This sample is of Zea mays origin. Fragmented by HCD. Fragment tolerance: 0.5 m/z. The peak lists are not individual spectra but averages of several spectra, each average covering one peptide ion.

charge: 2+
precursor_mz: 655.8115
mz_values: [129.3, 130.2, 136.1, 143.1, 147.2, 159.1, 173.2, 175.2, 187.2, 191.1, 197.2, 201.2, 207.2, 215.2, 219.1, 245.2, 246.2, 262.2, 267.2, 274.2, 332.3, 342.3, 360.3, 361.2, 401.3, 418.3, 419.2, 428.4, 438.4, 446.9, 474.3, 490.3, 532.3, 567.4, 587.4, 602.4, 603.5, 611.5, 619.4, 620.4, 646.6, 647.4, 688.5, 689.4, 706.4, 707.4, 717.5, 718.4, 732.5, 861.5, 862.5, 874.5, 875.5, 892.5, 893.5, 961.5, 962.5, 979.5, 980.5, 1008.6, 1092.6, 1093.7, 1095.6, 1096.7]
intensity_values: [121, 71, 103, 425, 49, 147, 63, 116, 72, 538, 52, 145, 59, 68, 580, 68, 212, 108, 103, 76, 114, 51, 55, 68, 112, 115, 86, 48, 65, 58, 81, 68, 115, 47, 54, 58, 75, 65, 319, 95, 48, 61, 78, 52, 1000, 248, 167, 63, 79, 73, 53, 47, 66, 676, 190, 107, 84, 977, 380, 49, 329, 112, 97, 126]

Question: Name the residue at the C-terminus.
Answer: Arginine (R).

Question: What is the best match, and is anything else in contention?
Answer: SMLSWSSNGVSR
Certainty: secure

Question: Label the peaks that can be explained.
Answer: 706.4 y7; 979.5 y9; 892.5 y8; 219.1 b2; 191.1 a2; 980.5 y9 iso1; 1092.6 y10; 619.4 y6; 707.4 y7 iso1; 159.1 Imm-W; 201.2 b2-H2O; 175.2 y1; 532.3 y5; 418.3 y4; 332.3 b3; 401.3 b4-H2O or y4-NH3; 1093.7 y10 iso1; 262.2 y2; 961.5 y9-H2O; 620.4 y6 iso1; 419.2 b4; 688.5 y7-H2O; 245.2 y2-NH3; 361.2 y3; 490.3 y9++; 602.4 y6-NH3; 446.9 y8++; 587.4 b5-H2O; 874.5 y8-H2O

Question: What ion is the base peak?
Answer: Ion y7 is the peak at m/z 706.4: the last 7 residues (SSNGVSR), charge 1+.

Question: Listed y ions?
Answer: y1, y2, y3, y4, y5, y6, y7, y8, y9 and y10.

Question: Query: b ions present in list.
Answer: b2, b3 and b4.